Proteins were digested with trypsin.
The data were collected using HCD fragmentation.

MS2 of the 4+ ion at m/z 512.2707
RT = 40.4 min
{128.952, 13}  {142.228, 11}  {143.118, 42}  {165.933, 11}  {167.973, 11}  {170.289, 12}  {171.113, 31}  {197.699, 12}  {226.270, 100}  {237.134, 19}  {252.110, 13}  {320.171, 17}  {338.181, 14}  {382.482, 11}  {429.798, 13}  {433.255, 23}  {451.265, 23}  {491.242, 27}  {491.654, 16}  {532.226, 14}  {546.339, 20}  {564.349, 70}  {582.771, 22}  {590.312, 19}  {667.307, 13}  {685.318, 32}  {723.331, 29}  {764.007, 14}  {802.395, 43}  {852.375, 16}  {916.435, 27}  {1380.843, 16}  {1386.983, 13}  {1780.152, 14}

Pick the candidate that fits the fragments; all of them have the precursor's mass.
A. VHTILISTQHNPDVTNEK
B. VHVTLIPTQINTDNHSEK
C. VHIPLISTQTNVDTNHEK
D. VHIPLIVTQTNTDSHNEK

Choice A, VHTILISTQHNPDVTNEK. Matches among the b and y ions: 10 for A, 1 for B, 1 for C and 1 for D.

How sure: 99%
Ion assignments: 564.349 = b5, 802.395 = y7, 685.318 = y12^2+, 916.435 = y8, 491.242 = y4, 451.265 = b4, 433.255 = b8^2+, 582.771 = y10-NH3^2+, 546.339 = b5-H2O, 237.134 = b2, 590.312 = y5, 320.171 = b3-H2O, 338.181 = b3, 252.110 = int HN